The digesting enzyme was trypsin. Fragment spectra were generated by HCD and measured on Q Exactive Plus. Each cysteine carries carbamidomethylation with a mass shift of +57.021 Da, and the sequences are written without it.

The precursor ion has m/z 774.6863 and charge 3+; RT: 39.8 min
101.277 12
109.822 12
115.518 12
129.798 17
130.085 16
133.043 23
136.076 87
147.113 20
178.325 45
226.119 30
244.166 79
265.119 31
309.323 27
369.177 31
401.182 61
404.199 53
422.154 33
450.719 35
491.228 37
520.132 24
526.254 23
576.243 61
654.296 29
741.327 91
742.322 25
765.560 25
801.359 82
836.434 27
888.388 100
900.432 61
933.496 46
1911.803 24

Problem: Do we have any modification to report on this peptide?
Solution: Yes. Modification(s): oxidation on M1.

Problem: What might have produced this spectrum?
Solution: M(+15.99)QKGDPQVYEELFSYSCPK
Estimated confidence: 99%
Close rivals: none in contention

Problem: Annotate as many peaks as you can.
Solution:
  888.388 y7
  741.327 y6
  136.076 imm(Y)
  801.359 b7
  244.166 y2
  401.182 b7(2+)
  576.243 b5
  900.432 b8
  404.199 b3
  491.228 y4
  450.719 b8(2+)
  422.154 internal-YEE
  226.119 internal-PQ
  654.296 y5
  836.434 b8-CH4SO
  133.043 imm(C(cam))
  147.113 y1
  130.085 y1-NH3

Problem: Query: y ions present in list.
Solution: y1, y2, y4, y5, y6 and y7.

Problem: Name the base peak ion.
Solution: The peak at m/z 888.388 is y7: the last 7 residues (FSYSCPK), charge 1+.

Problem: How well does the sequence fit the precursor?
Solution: Calculated m/z: 774.6854; error: +1.1 ppm.

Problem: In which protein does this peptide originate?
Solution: Eukaryotic translation initiation factor 3 subunit L (EIF3L, Q9Y262), residues 401 to 419.